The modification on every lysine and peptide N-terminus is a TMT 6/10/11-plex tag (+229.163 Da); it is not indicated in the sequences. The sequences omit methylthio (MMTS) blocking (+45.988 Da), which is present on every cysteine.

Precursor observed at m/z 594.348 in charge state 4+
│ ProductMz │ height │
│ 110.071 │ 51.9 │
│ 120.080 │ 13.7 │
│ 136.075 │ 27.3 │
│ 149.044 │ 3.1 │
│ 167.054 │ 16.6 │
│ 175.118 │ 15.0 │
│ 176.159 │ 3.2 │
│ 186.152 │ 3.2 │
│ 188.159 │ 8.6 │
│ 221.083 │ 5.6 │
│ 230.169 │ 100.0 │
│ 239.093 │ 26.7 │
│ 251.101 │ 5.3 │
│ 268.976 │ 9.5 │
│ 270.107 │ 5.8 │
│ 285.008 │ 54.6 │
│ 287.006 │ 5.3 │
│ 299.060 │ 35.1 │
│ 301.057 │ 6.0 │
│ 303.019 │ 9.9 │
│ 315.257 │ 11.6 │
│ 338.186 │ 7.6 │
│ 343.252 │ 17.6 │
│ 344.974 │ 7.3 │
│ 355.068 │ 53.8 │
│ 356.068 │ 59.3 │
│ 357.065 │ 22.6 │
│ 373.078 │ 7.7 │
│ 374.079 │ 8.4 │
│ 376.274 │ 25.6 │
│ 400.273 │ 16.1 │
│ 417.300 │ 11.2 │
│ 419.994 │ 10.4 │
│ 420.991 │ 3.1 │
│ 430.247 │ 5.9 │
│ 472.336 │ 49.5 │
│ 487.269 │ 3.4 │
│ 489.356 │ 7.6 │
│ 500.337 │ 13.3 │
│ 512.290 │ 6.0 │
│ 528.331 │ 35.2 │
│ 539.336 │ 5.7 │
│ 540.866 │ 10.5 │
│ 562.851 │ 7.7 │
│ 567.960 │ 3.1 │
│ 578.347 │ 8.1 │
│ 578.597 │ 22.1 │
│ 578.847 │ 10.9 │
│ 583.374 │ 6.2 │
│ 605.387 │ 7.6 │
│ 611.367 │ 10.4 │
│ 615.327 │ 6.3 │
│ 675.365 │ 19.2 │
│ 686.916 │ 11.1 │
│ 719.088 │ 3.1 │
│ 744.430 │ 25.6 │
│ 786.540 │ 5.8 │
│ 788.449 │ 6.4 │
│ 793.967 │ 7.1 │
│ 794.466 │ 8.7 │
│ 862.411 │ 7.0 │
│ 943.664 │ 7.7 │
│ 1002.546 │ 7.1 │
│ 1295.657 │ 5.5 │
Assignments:
- imm(H), 110.07
- imm(Y), 136.08
- whole tag, 230.17
- a1, 315.26
- b1, 343.25
- y1, 376.27
- b2, 400.27
- y4++, 472.34
- a3, 500.34
- b3, 528.33
- y5++, 540.87
- precursor-CH4SO++++, 578.35
- y6++, 605.39
- b4-CH4SO, 611.37
- b4, 675.37
- y7++, 686.92
- y8++, 744.43
- b5, 788.45
- y9++, 793.97
- y9++ 13C, 794.47
- y4, 943.66
- b7, 1002.55
Possible sequences:
1. LGQM[+15.9949]IVDYEHPLKK: firm, 98%
Formula: C100[13C]12H183N22[15N]3O28S | Bonds covered: 11 of 13 | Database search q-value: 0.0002 | Taxon: Rattus norvegicus | Order taken from the database: P11-K13

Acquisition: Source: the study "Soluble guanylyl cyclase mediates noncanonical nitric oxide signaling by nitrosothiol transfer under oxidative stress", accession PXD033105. The study's record names Mus musculus and Rattus norvegicus. Digestion: trypsin. Run on Q Exactive HF.